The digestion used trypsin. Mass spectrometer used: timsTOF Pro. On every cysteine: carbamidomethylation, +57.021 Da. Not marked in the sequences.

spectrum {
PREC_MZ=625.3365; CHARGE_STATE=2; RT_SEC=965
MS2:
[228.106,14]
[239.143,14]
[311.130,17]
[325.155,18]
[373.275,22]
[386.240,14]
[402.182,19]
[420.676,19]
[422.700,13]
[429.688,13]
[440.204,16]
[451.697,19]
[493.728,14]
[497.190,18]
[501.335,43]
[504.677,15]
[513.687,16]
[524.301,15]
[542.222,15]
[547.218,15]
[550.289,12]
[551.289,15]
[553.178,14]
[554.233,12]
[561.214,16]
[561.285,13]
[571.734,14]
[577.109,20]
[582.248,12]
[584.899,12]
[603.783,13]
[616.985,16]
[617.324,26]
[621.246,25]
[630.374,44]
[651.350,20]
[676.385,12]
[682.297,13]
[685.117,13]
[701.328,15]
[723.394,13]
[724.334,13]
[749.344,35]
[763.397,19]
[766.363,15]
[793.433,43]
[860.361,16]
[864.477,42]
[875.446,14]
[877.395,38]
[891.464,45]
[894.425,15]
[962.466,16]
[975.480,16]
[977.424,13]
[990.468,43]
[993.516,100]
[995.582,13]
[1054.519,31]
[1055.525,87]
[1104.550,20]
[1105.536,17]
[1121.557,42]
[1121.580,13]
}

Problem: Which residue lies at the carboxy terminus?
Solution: Lysine, i.e. K.

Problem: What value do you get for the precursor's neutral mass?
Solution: Neutral mass = 2 × (m/z − 1.00728) = 1248.658 Da.

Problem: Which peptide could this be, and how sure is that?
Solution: KQEAYEQLLK (0.99)

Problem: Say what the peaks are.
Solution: {"373.28": "y3", "440.20": "b4-NH3", "501.34": "y4", "561.29": "y9(2+)", "630.37": "y5", "749.34": "b6", "793.43": "y6", "860.36": "b7-NH3", "864.48": "y7", "877.40": "b7", "990.47": "b8", "993.52": "y8", "1104.55": "y9-NH3", "1121.58": "y9"}
Probably co-isolated: GHYQNVFEVR, charge 2, m/z 624.80; its peaks: y4 550.29, y6 763.40, y7 891.46, y8 1054.52